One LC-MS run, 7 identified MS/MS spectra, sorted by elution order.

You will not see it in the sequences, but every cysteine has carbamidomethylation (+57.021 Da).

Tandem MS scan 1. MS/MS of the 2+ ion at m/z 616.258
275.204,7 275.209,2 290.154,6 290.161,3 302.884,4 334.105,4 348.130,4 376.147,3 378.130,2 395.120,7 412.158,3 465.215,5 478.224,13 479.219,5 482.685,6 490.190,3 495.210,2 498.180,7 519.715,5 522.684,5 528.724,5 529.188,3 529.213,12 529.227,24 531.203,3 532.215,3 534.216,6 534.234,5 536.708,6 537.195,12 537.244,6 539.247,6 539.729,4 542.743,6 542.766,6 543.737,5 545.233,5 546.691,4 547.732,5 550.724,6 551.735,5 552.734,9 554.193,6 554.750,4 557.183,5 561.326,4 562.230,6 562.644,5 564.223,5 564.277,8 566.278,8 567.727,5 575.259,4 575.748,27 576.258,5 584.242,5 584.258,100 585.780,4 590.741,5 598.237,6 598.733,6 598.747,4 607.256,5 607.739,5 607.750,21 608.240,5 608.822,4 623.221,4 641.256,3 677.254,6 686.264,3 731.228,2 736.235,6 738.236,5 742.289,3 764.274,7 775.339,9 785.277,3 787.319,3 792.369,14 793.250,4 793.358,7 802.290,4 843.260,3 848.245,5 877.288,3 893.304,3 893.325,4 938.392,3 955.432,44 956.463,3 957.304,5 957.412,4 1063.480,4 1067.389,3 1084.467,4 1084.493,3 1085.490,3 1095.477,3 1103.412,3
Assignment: M[Oxidation]EYNNCEKK
Confidence: confident, 99%
Modifications: oxidation on M1; Monoisotopic mass: 1230.5009 Da; Backbone bonds with an ion: 6 of 8; Source protein: FAD-binding PCMH-type domain-containing protein (NEF87_004856, A0ABY6I174); Location: 1-9
Assigned peaks:
- 275.209: y2
- 412.158: a3
- 478.224: y7^2+
- 534.234: y8-NH3^2+
- 542.743: y8^2+
- 554.193: b4
- 564.277: y4
- 584.258: precursor-CH4SO^2+
- 607.256: precursor-H2O^2+
- 607.739: precursor-NH3^2+
- 608.240: precursor-NH3^2+ M+1
- 764.274: b6-CH4SO
- 775.339: y6-NH3
- 792.369: y6
- 938.392: y7-NH3
- 955.432: y7
- 957.304: b7
- 1067.389: b8-H2O
- 1084.467: y8

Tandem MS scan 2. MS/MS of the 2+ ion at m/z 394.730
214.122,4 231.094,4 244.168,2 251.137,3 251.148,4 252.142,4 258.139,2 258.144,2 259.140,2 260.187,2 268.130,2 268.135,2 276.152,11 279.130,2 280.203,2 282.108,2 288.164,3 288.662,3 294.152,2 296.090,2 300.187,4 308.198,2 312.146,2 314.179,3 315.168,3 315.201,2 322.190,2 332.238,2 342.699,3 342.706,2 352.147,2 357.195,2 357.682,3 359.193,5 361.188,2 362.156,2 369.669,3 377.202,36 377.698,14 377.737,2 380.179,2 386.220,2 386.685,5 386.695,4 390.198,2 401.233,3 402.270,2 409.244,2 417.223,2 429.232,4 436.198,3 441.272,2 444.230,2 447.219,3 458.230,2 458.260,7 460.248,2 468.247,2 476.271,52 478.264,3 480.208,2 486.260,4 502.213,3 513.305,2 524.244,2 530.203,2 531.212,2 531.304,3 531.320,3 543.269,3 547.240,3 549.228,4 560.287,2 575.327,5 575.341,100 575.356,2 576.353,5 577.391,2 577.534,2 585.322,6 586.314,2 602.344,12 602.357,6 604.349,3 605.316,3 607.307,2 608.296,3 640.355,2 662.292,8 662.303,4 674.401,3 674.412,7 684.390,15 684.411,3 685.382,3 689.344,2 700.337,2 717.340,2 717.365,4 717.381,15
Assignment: NVVVTEK
Confidence: confident, 98%
Modifications: none; Monoisotopic mass: 787.4440 Da; Backbone bonds with an ion: 5 of 6; Source protein: CSD domain-containing protein (NEF87_000278, A0ABY6HNC1); Location: 65-71
Assigned peaks:
- 214.122: b2
- 258.144: y2-H2O
- 276.152: y2
- 359.193: y3-H2O
- 377.202: y3
- 386.220: precursor-NH3^2+
- 429.232: int. VVTE
- 458.260: y4-H2O
- 476.271: y4
- 513.305: b5
- 575.341: y5
- 674.412: y6

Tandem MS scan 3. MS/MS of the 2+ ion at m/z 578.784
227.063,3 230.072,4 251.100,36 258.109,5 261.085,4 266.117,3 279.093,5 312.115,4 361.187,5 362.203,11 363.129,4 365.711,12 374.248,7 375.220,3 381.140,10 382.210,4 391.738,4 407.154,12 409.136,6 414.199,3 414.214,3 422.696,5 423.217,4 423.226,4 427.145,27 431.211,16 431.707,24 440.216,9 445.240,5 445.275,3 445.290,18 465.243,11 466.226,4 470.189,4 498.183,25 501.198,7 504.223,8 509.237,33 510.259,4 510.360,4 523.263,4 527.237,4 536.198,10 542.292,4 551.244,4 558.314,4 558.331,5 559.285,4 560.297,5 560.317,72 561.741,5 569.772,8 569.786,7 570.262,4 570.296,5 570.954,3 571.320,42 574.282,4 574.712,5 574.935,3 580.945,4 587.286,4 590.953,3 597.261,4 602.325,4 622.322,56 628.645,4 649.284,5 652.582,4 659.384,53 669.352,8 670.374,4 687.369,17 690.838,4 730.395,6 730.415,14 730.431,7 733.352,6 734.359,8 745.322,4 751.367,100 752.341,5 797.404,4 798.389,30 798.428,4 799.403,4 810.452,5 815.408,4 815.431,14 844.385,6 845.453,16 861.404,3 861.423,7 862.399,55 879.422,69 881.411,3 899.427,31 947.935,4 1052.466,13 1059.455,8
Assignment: [Gln->pyro-Glu]-QAEDAVDAARK
Confidence: confident, 99%
Modifications: cyclisation to pyroglutamate on the N-terminus; Monoisotopic mass: 1155.5520 Da; Backbone bonds with an ion: 7 of 10; Source protein: Ketoisovalerate oxidoreductase subunit VorA (NEF87_002421, A0ABY6HRK0); Location: 286-296
Assigned peaks:
- 258.109: int. DAA
- 312.115: b3
- 365.711: y7^2+
- 374.248: y3
- 409.136: b4-H2O
- 414.214: y8-H2O^2+
- 423.226: y8^2+
- 427.145: b4
- 445.290: y4
- 470.189: a5
- 498.183: b5
- 523.263: y10^2+
- 560.317: y5
- 569.772: precursor-H2O^2+
- 570.262: precursor-NH3^2+
- 597.261: b6
- 659.384: y6
- 730.415: y7
- 845.453: y8
Probably mixed in: DYQELM[Oxidation]NTK, charge 2, m/z 579.26; its peaks: y3 362.203, b3 407.154, y4 509.237, b4 536.198, y5 622.322, b5 649.284, y6 751.367, y7 879.422

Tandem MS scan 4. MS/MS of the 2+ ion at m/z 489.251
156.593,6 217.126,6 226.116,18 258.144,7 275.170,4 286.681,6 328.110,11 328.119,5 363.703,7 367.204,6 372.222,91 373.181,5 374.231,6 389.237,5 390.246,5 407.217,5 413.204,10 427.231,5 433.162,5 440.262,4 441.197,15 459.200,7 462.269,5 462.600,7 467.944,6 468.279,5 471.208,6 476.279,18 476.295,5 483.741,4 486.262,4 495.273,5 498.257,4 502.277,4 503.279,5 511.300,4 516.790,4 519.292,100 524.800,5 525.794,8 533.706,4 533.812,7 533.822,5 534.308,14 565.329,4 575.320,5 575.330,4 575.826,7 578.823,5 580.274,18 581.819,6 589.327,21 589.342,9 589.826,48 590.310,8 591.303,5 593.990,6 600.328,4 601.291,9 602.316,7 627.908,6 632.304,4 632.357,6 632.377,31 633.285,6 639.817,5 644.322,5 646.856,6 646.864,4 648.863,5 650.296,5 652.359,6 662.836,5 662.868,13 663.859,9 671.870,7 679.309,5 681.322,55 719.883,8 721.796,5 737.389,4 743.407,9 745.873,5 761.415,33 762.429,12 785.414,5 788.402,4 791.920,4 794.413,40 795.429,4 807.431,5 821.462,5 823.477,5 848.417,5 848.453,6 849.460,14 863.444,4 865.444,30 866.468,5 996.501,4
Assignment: ESEIFPQK
Confidence: confident, 99%
Modifications: none; Monoisotopic mass: 976.4866 Da; Backbone bonds with an ion: 6 of 7; Source protein: DNA topoisomerase 6 subunit B (NEF87_001819, A0ABY6HPU1); Location: 658-665
Assigned peaks:
- 258.144: y2-NH3
- 275.170: y2
- 328.110: b3-H2O
- 372.222: y3
- 441.197: b4-H2O
- 459.200: b4
- 519.292: y4
- 632.377: y5
- 743.407: y6-H2O
- 761.415: y6
- 848.453: y7

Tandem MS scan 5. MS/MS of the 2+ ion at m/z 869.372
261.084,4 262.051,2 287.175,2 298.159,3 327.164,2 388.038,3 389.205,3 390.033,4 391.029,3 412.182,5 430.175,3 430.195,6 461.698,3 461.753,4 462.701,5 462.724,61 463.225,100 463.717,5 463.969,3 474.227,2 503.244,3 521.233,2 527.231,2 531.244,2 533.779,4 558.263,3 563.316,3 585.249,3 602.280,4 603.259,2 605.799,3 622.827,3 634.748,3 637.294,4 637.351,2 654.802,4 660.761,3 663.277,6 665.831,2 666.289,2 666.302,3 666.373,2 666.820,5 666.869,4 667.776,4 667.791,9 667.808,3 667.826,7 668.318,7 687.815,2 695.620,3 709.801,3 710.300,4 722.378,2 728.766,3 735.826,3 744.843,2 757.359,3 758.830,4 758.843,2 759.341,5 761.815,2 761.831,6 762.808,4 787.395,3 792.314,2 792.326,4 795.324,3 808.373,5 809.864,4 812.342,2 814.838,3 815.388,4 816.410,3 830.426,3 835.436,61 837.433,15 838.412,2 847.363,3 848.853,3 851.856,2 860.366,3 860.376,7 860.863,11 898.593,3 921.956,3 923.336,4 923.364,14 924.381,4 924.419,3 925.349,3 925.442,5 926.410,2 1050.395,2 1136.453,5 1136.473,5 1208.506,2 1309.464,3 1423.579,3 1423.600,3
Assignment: NTVDTANVMECGPSDK
Confidence: fairly confident, 90%
Modifications: only the fixed ones; Monoisotopic mass: 1736.7345 Da; Backbone bonds with an ion: 10 of 15; Source protein: 4-hydroxybutyrate--CoA ligase 2 (NEF87_001966, A0ABY6HQH4); Location: 212-227
Assigned peaks:
- 287.175: a3
- 412.182: b4-H2O
- 430.195: b4
- 503.244: y5
- 531.244: b5
- 585.249: b6-NH3
- 602.280: b6
- 663.277: y6
- 761.831: y14^2+
- 787.395: a8
- 792.314: y7
- 812.342: y15^2+
- 815.388: b8
- 860.366: precursor-H2O^2+
- 860.863: precursor-NH3^2+
- 923.364: y8
- 1136.473: y10
- 1423.579: y13

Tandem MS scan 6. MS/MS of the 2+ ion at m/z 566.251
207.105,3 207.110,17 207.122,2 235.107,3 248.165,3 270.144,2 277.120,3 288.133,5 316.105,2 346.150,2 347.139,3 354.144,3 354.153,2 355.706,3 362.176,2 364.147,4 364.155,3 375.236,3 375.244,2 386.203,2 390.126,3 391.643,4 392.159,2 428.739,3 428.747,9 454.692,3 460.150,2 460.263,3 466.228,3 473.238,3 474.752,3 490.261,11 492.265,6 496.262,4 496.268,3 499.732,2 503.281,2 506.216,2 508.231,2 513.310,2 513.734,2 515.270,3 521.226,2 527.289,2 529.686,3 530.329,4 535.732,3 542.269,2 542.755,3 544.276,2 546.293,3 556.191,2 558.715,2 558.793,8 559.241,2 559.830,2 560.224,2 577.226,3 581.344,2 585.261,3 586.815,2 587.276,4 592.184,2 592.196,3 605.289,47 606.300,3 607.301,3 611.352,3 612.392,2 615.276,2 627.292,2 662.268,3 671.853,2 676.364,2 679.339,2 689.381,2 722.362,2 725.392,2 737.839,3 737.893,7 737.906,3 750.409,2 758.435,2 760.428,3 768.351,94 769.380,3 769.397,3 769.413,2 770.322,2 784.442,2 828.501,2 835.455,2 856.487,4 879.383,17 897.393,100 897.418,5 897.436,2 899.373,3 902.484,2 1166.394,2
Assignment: SFEYDDSIR
Confidence: confident, 99%
Modifications: none; Monoisotopic mass: 1130.4880 Da; Backbone bonds with an ion: 5 of 8; Source protein: Uncharacterized protein (NEF87_001679, A0ABY6HS53); Location: 534-542
Assigned peaks:
- 207.110: a2
- 235.107: b2
- 277.120: int. FE
- 364.147: b3
- 375.236: y3
- 473.238: y4-NH3
- 490.261: y4
- 513.734: y8-H2O^2+
- 587.276: y5-H2O
- 605.289: y5
- 768.351: y6
- 879.383: y7-H2O
- 897.393: y7

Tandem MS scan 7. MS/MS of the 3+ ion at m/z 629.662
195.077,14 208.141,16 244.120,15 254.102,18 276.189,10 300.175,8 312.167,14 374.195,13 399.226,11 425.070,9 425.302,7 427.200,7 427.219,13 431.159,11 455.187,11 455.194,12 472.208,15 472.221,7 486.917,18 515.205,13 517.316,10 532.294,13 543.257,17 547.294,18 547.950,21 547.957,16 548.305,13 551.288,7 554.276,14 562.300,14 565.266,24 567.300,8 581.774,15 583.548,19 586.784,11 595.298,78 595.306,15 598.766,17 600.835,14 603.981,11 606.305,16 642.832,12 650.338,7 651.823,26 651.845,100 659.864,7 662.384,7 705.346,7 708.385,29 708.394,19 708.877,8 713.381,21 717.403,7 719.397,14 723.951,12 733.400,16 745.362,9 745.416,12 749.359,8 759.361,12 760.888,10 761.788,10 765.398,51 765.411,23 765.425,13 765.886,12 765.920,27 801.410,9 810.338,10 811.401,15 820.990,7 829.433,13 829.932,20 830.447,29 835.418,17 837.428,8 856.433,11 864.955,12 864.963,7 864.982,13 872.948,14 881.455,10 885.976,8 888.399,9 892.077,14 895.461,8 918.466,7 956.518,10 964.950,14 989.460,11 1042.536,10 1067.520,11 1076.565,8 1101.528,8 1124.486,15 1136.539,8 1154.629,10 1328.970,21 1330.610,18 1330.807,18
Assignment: SAAQNIIANATDLRGESR
Confidence: fairly confident, 90%
Modifications: none; Monoisotopic mass: 1885.9606 Da; Backbone bonds with an ion: 7 of 17; Source protein: DUF4139 domain-containing protein (NEF87_003447, A0ABY6HUF4); Location: 83-100
Assigned peaks:
- 455.187: b5-NH3
- 472.221: b5
- 586.784: y11-NH3^2+
- 595.298: y11^2+
- 642.832: y12-H2O^2+
- 651.845: y12^2+
- 708.385: y13^2+
- 717.403: y6
- 765.411: y14^2+
- 765.920: y14^2+ M+1
- 829.433: y15^2+
- 829.932: y15^2+ M+1
- 856.433: y16-NH3^2+
- 864.955: y16^2+
- 1101.528: y10-NH3

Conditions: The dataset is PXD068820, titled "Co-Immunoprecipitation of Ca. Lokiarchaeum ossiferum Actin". Species: Candidatus Lokiarchaeum ossiferum. Experimental condition: material: formaldehyde-crosslinked cell lysate; treatment: anti-Lokiactin antibody pull-down; extract: immunoprecipitation, on-bead digest. Protein cleavage by trypsin. Instrument = timsTOF HT.